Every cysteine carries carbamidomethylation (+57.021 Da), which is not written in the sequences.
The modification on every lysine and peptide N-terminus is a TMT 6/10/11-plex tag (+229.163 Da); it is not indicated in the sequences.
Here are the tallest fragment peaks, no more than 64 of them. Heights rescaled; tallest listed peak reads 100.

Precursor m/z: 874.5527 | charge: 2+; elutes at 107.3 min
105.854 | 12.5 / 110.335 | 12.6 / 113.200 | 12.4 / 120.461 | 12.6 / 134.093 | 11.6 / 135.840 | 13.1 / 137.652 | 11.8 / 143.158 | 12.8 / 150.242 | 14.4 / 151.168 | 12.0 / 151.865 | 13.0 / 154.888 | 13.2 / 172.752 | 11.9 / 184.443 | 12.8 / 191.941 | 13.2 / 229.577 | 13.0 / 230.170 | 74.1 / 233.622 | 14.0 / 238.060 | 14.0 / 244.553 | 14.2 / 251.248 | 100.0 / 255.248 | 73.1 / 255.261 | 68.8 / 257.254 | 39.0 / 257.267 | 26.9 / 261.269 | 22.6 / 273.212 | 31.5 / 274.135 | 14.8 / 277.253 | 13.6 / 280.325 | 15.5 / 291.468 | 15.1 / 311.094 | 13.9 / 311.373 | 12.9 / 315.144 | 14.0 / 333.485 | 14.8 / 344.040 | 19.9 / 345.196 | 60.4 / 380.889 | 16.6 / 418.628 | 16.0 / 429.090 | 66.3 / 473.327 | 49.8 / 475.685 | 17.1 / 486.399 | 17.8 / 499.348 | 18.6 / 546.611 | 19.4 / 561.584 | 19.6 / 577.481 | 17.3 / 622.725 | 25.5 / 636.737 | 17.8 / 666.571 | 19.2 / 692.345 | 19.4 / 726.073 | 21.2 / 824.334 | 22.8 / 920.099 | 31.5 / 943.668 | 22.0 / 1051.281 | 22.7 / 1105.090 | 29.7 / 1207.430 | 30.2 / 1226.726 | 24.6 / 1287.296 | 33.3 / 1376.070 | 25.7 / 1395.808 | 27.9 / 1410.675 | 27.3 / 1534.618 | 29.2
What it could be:
  DPYSILKPK (90%)
PTMs: only the fixed ones
Chemical formula: C74[13C]12H141N14[15N]3O20
Theoretical neutral mass: 1747.0852 Da
Precursor mass error: +3.2 ppm
Intensity explained: 14%
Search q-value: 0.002
Precursor neutral mass: 1747.091 Da
Order not fixed by the main ion series: P2-S4, L6-K7, P8-K9
Ion assignments:
mz,ion
230.170,intact tag
345.196,b1
473.327,y2
692.345,b4
943.668,y4

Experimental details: The sample material stems from Cyprinodon variegatus. Sample details: run type: fraction series; material: liver; sex: male; TMT mix: 5 ethinyl estradiol 100 ng/L pools and 5 solvent control (DMSO) pools; time: 7 days exposure. Cleaved with trypsin. The measurements were made on LTQ Orbitrap Elite.